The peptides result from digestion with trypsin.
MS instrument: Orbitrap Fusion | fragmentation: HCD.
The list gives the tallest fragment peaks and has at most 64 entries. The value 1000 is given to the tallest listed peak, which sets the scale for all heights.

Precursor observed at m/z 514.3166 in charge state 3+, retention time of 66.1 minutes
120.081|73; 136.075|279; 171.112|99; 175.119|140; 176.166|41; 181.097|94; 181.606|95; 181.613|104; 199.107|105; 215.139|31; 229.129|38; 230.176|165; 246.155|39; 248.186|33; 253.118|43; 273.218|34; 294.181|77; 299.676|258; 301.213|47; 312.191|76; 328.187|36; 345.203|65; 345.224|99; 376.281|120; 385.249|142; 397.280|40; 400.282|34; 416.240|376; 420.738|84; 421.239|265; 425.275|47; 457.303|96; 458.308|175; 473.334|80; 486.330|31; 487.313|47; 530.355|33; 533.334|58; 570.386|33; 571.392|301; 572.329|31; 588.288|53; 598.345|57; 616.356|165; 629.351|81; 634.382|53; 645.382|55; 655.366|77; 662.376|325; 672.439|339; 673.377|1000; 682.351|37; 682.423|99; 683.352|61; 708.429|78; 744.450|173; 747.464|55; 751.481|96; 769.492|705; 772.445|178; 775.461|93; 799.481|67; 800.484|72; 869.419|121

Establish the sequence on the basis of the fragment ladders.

The precursor is at m/z 514.3166, its charge is 3+, and its neutral mass is 1539.928 Da.

y series, C-terminal end first, starting from the mass of water plus a proton (19.018):
y1 175.119: +156.101 = R
y2 246.155: +71.036 = A
y3 345.224: +99.069 = V
y4 458.308: +113.084 = L/I
y5 571.392: +113.084 = L/I
y6 672.439: +101.047 = T
y7 769.492: +97.053 = P
Gap from the last y ion to MH+: 771.44 = a stretch that the mass alone does not identify

b series, N-terminal end first, starting from the mass of a proton (1.007):
b? 616.356: +615.349 = a stretch that the mass alone does not identify
b? 673.377: +57.021 = G
b? 772.445: +99.068 = V

Together the steps give <gap 615.349>GVPTLLVAR, with each open stretch written as its mass. Read L as L or I.

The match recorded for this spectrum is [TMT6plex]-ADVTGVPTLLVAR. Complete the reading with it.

615.349 Da is [TMT6plex]-ADVT, whose residues add up to 615.343.
Its calculated mass is 1539.919 Da, and the precursor gives 1539.928.

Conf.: firm
Fragment ions: 175.119 (y1), 246.155 (y2), 345.224 (y3), 458.308 (y4), 571.392 (y5), 672.439 (y6), 769.492 (y7), 385.249 (y7++), 616.356 (b4), 673.377 (b5), 772.445 (b6), 229.129 (y2-NH3), 751.481 (y7-H2O), 598.345 (b4-H2O), 655.366 (b5-H2O), 171.112 (int(VA)), 181.097 (int(PT-H2O)), 199.107 (int(PT)), 215.139 (int(TL)), 294.181 (int(PTL-H2O)), 312.191 (int(PTL)), 397.280 (int(LLVA)), 425.275 (int(PTLL))